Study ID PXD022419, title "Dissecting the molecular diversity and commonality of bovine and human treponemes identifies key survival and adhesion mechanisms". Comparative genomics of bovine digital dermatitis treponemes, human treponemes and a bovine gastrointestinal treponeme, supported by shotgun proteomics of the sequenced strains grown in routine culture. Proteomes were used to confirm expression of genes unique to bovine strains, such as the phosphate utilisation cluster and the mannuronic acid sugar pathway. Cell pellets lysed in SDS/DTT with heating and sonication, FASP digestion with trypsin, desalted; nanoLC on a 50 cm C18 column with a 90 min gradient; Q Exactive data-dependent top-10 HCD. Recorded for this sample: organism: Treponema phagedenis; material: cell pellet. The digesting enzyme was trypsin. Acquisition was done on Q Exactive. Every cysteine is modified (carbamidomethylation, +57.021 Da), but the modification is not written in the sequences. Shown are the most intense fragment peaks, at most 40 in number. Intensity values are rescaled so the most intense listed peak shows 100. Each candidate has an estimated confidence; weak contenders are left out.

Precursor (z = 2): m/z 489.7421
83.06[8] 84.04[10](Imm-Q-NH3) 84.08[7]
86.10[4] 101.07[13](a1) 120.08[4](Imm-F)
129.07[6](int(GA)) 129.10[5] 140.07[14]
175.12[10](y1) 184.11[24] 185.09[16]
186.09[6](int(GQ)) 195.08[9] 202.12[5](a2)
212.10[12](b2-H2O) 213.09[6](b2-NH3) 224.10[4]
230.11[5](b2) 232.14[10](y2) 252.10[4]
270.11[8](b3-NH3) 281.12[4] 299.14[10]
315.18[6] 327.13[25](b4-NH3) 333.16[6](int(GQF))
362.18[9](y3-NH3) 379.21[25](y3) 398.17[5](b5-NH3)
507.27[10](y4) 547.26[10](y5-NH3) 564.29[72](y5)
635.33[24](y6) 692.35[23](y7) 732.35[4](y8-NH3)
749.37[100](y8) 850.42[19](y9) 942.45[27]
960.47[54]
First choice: QTGGAGQFGR
Chance of being right: 99%
Modifications: none
Formula: C40H63N15O14
Theoretical neutral mass: 977.4679 Da
Error: +1.8 ppm
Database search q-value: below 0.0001
Precursor neutral mass: 977.470 Da
Order taken from the database: none